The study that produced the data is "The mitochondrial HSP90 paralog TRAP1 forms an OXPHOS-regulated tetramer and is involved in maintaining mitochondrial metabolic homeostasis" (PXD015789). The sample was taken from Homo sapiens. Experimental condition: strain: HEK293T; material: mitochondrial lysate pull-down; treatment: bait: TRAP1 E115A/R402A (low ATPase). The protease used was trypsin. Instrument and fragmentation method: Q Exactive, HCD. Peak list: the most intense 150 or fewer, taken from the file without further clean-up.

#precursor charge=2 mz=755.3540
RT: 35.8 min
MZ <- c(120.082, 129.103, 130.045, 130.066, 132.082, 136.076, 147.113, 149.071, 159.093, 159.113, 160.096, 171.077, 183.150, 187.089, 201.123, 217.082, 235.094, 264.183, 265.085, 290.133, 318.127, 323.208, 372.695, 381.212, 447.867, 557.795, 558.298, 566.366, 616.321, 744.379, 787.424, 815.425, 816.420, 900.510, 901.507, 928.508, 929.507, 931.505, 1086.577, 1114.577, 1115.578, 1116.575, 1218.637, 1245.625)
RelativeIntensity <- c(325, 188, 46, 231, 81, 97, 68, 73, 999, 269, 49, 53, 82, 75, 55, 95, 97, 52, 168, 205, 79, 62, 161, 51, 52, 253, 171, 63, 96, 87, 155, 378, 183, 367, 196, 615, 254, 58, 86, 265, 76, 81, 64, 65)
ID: RMNTLQAIWMMD (confidence 0.99)
Precursor mass error: -0.2 ppm
Intensity explained: 65%
Observed mass: 1508.693 Da
Order not shown by the fragments: R1-L5, M11-D12
Peak identities: 159.09 W immonium; 160.10 W immonium iso1; 265.09 y2; 290.13 internal WM-CO; 318.13 internal WM; 372.70 b6++; 557.80 b9++; 558.30 b9++ iso1; 616.32 b5; 744.38 b6; 787.42 a7; 815.43 b7; 900.51 a8; 901.51 a8 iso1; 928.51 b8; 929.51 b8 iso1; 1114.58 b9; 1115.58 b9 iso1; 1116.58 b9 iso2; 1245.63 b10